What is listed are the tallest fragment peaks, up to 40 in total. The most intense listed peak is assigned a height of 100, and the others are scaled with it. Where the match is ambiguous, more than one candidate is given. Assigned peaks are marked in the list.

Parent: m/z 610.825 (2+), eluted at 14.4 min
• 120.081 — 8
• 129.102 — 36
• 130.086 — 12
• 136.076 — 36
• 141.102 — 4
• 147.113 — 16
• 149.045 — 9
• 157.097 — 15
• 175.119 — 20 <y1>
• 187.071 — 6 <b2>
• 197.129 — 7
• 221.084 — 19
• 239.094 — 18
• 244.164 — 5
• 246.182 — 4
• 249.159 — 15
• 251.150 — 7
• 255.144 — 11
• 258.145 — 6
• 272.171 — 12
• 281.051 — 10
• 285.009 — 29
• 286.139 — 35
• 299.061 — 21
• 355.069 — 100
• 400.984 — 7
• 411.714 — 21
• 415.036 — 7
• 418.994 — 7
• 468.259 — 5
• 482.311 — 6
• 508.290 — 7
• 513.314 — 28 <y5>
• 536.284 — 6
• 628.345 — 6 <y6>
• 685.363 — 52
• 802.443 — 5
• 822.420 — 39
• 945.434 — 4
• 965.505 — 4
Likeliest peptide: GELHRDPLGAR
Assignment confidence: 90%
Modifications: none | Elemental formula: C51H85N19O16 | Calculated mass: 1219.6422 Da | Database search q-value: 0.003 | Source protein: IQ motif and SEC7 domain-containing protein 2 (Iqsec2, Q5DU25) | Protein's organism: Mus musculus | Precursor neutral mass: 1219.635 Da

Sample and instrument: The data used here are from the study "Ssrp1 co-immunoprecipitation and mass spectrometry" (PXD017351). The sample is from Mus musculus. Sample conditions: strain: E14 embryonic stem cells; material: cells; treatment: bait: 3HA-Ssrp1; extract: anti-HA immunoprecipitation. Protein cleavage by trypsin. Instrument used: Q Exactive. Fragmentation used: HCD.